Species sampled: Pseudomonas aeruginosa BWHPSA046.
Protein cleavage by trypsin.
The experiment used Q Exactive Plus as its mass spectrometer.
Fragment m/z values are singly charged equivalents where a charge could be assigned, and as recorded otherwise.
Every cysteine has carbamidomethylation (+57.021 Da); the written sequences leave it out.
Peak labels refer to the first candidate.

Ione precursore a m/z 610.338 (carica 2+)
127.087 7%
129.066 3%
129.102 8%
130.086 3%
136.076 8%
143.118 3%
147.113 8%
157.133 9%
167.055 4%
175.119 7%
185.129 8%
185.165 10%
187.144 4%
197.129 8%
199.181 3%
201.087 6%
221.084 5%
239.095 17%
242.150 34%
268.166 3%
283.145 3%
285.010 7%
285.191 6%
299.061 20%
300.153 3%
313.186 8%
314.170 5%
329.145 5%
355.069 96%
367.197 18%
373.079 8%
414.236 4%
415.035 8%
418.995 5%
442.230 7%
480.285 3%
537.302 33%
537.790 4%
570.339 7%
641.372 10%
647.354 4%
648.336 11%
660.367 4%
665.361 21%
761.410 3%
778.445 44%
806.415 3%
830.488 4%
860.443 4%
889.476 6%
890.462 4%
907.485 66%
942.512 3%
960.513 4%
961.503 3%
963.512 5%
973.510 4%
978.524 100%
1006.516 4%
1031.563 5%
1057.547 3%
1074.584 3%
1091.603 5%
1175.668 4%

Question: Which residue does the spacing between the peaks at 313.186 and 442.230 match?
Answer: It works out to 129.044, which fits glutamate (E) (residue mass 129.043).

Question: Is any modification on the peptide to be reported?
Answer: No, there is none to report.

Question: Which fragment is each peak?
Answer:
| m/z | ion |
|---|---|
| 147.113 | y1 +K |
| 367.197 | y3 +GY |
| 480.285 | y4 +L |
| 537.302 | y5 +G |
| 665.361 | y6 +Q |
| 778.445 | y7 +L |
| 907.485 | y8 +E |
| 978.524 | y9 +A |
| 1091.603 | y10 +I |
| 129.066 | b2 +GA |
| 242.150 | b3 +I |
| 313.186 | b4 +A |
| 442.230 | b5 +E |
| 129.102 | y1-H2O |
| 130.086 | y1-NH3 |
| 648.336 | y6-NH3 |
| 889.476 | y8-H2O |
| 890.462 | y8-NH3 |
| 960.513 | y9-H2O |
| 961.503 | y9-NH3 |
| 1074.584 | y10-NH3 |
| 537.790 | y10-NH3^2+ |
| 285.191 | a4 |
| 414.236 | a5 |
| 157.133 | int AI-CO |
| 185.129 | int AI |
| 201.087 | int AE |
| 314.170 | int IAE |
| 136.076 | Y immonium |

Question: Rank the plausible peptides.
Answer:
1. GAIAELQGLGYK (99%)

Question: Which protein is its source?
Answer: Isocitrate dehydrogenase [NADP] (icd_2, A0A0F7QRI5), residues 96 to 107 (other genes whose proteins hold it: 6).